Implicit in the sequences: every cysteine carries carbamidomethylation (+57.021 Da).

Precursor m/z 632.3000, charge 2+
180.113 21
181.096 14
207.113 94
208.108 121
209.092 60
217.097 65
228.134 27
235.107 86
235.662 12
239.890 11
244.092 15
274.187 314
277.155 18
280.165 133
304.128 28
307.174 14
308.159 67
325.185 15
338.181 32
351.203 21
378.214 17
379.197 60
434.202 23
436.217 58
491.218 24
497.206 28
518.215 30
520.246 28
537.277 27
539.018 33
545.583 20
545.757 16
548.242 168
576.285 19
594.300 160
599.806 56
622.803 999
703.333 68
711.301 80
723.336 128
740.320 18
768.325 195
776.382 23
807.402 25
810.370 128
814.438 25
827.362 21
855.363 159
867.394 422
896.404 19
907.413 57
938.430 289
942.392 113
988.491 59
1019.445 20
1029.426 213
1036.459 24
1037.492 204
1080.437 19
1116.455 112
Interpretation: QPVAGSEGAQYR selected as M+1 - 90%
PTMs: none | Elemental formula: C53H83N17O19 | Bond coverage: 8 of 11 | From protein: Testin (TES, Q9UGI8) | Position in protein: 135-146
Interpreted peaks: 208.108 b2-H2O | 209.092 b2-NH3 | 228.134 VAG internal | 307.174 b3-H2O | 308.159 b3-NH3 | 325.185 b3 | 338.181 y2 | 378.214 b4-H2O | 379.197 b4-NH3 | 434.202 y8 2+ | 436.217 b5-NH3 | 520.246 y4-NH3 | 537.277 y4 | 594.300 y5 | 622.803 precursor-H2O 2+ | 723.336 y6 | 810.370 y7 | 867.394 y8 | 907.413 b10-H2O | 938.430 y9 | 1037.492 y10

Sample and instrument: Sampled organism(s): Homo sapiens. Digest: trypsin. Fragmentation used: HCD.